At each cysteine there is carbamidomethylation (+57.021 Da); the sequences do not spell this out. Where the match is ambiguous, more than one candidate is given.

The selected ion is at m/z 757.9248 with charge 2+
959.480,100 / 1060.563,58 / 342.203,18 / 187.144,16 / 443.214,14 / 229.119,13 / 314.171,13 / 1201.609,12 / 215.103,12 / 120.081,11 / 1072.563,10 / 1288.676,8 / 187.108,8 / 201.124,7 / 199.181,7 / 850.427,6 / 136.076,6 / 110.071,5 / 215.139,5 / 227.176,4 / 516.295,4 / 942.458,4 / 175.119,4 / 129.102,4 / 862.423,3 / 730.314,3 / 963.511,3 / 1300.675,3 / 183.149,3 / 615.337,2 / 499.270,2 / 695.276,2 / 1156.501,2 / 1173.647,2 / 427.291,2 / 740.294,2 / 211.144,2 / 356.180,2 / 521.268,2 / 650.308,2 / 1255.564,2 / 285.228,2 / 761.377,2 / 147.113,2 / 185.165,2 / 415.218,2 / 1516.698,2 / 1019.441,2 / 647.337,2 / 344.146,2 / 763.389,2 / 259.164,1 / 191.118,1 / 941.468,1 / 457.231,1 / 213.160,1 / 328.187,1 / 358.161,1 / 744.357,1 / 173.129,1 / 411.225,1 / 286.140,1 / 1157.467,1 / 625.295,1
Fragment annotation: 1060.56 = y10 | 342.20 = b3 | 1288.68 = y12 | 199.18 = a2 | 850.43 = y8 | 227.18 = b2 | 175.12 = y1 | 963.51 = y9 | 1173.65 = y11 | 521.27 = y5 | 650.31 = y6 | 763.39 = y7
Assignment: LIDIPISLESTGTR
Est. probability: 99%
Precursor error: -0.1 ppm
Residues whose order the peaks leave open: S10-T13

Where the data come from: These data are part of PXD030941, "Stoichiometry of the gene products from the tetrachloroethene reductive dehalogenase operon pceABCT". The peptides come from proteins digested with trypsin. Tandem mass spectra were obtained on Orbitrap Exploris 480.